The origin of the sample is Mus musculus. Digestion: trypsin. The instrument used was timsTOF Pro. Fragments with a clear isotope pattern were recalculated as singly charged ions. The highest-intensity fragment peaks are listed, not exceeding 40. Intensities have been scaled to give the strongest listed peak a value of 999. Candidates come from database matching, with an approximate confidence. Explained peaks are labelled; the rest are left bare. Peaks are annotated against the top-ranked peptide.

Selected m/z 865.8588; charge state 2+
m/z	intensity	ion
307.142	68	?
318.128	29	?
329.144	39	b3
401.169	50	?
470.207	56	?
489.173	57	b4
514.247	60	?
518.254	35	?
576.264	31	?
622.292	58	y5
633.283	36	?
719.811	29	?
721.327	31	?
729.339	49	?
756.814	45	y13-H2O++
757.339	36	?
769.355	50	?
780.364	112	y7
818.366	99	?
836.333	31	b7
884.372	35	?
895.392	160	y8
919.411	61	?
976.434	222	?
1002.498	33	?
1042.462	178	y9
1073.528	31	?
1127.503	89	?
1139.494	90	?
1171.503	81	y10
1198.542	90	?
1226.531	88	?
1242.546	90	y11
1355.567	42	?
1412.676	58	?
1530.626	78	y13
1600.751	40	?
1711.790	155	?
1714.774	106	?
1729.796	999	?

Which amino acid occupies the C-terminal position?
R, arginine.

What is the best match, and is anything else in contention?
AEQC(+57.02)AEFDGTDFQGR - high, 99%

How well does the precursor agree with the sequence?
Compared with the calculated m/z (865.8574), the error amounts to +1.6 ppm.

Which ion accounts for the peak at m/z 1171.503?
The peak at m/z 1171.503 is assigned to y10, which represents the last 10 residues (EFDGTDFQGR), charge 1+.

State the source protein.
Papilin (Papln, Q9EPX2), residues 89 to 103.